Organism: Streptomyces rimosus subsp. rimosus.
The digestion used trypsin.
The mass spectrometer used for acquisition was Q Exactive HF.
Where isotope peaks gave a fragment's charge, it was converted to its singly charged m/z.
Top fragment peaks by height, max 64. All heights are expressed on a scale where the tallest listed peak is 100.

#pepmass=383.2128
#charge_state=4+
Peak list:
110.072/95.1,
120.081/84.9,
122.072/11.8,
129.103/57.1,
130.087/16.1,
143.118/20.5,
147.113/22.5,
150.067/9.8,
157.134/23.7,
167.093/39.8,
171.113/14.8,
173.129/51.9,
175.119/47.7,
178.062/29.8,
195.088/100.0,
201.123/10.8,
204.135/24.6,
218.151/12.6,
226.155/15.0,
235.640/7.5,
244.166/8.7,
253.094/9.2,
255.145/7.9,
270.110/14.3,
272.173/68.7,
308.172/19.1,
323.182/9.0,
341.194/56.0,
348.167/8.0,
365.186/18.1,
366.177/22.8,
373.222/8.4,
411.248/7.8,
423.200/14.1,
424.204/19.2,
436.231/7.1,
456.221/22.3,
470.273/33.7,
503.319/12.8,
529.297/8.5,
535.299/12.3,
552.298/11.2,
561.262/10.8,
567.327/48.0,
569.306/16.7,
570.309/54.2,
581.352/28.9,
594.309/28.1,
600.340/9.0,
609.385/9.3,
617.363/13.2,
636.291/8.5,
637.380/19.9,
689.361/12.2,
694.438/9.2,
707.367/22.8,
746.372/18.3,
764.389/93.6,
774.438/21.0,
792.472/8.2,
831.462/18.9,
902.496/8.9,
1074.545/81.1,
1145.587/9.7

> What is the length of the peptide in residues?
It contains 16 residues.

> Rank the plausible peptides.
GRPVAGVHGAGDALPR, probability 99%

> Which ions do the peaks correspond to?
| m/z | ion |
|---|---|
| 175.119 | y1 |
| 272.173 | y2 |
| 637.380 | b7 |
| 774.438 | b8 |
| 831.462 | b9 |
| 902.496 | b10 |
| 1074.545 | b12 |
| 1145.587 | b13 |
| 255.145 | y2-NH3 |
| 609.385 | a7 |
| 110.072 | immonium H |

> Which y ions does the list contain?
y1 and y2.

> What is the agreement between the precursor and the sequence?
Calculation gives m/z 383.2128, hence an error of -0.1 ppm.

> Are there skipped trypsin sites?
No site was missed.